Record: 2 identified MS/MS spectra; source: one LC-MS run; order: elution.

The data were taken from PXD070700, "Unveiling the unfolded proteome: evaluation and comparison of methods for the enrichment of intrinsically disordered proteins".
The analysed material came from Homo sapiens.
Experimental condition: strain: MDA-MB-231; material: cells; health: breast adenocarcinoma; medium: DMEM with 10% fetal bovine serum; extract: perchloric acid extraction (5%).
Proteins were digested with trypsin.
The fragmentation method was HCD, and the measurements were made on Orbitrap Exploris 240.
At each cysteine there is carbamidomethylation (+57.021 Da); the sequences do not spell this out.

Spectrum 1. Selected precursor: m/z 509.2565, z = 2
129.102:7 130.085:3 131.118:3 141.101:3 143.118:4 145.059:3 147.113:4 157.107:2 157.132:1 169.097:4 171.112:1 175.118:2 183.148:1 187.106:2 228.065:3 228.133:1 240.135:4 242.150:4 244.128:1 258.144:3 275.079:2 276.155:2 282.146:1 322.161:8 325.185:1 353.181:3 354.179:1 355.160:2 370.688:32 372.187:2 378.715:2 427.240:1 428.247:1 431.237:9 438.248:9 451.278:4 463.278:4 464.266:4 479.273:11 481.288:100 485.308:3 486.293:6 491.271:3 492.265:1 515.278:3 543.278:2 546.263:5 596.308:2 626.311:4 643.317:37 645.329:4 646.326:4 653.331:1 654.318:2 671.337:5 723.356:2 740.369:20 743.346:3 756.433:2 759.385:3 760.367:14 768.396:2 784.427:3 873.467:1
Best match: SGINCPIQ[Deamidated]K
Estimated confidence: 90%
Assigned peaks:
  760.367 y6
  129.102 y1-18
  486.293 y4
  646.326 y5
  147.113 y1
  240.135 b3-18
  258.144 b3
  130.085 y1-17
  743.346 y6-17
  145.059 b2
  355.160 b4-17
  276.155 y2
  372.187 b4
  873.467 y7
  354.179 b4-18

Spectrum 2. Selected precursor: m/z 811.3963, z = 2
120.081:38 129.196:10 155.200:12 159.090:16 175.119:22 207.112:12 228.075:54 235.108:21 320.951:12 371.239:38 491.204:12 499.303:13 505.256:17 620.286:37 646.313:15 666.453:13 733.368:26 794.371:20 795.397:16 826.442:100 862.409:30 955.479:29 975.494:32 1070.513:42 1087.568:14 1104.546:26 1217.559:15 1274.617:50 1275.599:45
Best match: FSLGFDEPTEQPVR
Estimated confidence: 99%
Assigned peaks:
  826.442 y7
  1274.617 y11
  1070.513 y9
  371.239 y3
  120.081 imm(F)
  955.479 y8
  175.119 y1
  235.108 b2
  1217.559 y10
  499.303 y4
  207.112 a2